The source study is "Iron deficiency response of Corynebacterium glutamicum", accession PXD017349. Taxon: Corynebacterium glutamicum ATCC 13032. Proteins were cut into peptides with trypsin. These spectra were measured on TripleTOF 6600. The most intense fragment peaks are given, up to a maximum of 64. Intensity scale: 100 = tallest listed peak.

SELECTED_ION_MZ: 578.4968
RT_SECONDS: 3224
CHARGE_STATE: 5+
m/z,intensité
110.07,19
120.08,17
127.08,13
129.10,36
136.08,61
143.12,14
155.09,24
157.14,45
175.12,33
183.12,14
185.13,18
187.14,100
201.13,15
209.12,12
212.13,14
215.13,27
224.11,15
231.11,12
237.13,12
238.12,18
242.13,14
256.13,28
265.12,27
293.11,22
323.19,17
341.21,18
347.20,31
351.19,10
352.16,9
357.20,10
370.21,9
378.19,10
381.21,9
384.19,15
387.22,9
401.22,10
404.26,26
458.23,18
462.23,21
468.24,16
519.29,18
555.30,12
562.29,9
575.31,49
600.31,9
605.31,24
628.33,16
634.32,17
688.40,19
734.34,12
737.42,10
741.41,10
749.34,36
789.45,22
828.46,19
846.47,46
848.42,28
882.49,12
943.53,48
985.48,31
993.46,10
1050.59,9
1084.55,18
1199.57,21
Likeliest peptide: AIAGPSTVTIYEVGTTKDVHVDDDKTR
Confidence in the match: probable
Not ruled out: none in contention
Modifications: none | Theoretical neutral mass: 2887.4563 Da | Precursor error: -3.0 ppm | Bonds covered: 10 of 26 | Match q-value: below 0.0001 | Protein match: Diaminopimelate decarboxylase (lysA, P09890) | Precursor neutral mass: 2887.448 Da | Stretches of unproven order: A1-I2, A3-K17, K25-T26
Fragment assignments: immonium H = 110.07, immonium Y = 136.08, a2 = 157.14, y1 = 175.12, b2 = 185.13, internal DVH = 352.16, y3 = 404.26, y4 = 519.29, y5 = 634.32, y6 = 749.34, y7 = 848.42, y8 = 985.48, y9 = 1084.55, y10 = 1199.57
Likely interfering peptide: TIPGTILDTAR (2+), giving y3 = 347.20, y4 = 462.23, y5 = 575.31, y6 = 688.40, y7 = 789.45, y8 = 846.47, y9 = 943.53